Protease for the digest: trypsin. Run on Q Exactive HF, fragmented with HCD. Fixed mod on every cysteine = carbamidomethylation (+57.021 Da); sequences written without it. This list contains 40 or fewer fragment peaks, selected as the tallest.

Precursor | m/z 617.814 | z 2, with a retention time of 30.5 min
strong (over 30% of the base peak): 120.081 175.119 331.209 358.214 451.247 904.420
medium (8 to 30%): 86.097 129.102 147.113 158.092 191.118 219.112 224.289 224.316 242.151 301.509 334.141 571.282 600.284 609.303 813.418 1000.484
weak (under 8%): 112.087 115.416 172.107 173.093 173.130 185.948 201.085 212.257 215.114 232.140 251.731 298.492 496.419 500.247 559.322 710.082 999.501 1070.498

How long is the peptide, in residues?
11 amino acid residues.

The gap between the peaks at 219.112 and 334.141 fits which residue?
The observed gap, 115.029, agrees with the residue mass of aspartate (D), 115.027.

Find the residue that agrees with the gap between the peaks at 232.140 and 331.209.
The separation is 99.069, consistent with valine (V) at residue mass 99.068.

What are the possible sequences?
FADADRLDVGR [0.99]

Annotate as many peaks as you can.
| m/z | ion |
|---|---|
| 86.10 | Imm-L/I |
| 112.09 | Imm-R-NH3 |
| 120.08 | Imm-F |
| 158.09 | y1-NH3 |
| 175.12 | y1 |
| 191.12 | a2 |
| 215.11 | y2-NH3 |
| 219.11 | b2 |
| 232.14 | y2 |
| 331.21 | y3 |
| 334.14 | b3 |
| 358.21 | y6^2 |
| 451.25 | y8^2 |
| 500.25 | y9-NH3^2 |
| 559.32 | y5 |
| 609.30 | precursor-NH3^2 |
| 813.42 | y7-NH3 |
| 904.42 | b8 |

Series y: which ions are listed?
y1, y2, y3, y5, y6 and y8.

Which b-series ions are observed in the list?
b2, b3 and b8.

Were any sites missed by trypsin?
1, on the C-terminal side of R6.